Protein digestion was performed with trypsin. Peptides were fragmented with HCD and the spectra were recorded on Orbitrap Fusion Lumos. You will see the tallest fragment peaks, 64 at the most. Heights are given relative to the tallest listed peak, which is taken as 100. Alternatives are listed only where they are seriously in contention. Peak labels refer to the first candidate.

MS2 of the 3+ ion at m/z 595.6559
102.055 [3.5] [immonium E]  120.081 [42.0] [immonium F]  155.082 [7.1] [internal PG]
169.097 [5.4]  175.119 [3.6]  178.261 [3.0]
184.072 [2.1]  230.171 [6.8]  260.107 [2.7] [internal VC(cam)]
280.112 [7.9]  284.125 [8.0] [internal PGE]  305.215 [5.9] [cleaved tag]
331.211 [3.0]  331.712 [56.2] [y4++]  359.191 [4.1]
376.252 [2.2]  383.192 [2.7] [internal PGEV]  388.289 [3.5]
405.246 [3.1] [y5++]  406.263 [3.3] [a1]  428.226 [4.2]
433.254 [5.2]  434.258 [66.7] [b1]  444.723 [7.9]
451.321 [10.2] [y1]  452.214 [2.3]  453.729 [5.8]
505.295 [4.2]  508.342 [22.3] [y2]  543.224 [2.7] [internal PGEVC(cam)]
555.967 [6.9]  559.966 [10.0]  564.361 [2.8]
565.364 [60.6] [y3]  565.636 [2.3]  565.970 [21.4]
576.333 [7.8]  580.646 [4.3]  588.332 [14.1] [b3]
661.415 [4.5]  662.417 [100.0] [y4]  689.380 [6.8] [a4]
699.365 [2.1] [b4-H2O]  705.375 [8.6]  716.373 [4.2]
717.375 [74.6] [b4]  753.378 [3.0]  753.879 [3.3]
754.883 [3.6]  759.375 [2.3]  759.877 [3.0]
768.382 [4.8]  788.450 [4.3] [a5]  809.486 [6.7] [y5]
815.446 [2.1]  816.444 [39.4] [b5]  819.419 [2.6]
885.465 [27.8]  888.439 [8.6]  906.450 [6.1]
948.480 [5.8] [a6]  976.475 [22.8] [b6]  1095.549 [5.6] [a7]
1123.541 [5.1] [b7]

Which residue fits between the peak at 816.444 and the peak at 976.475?
With a residue mass of 160.031, cysteine (C) with carbamidomethylation matches the gap of 160.031.

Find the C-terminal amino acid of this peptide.
The residue is lysine (K).

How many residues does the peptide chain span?
11 residues in total.

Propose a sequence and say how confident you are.
(tmtpro)-EPGEVC(cam)FPGGK(tmtpro)
Probability correct: 99%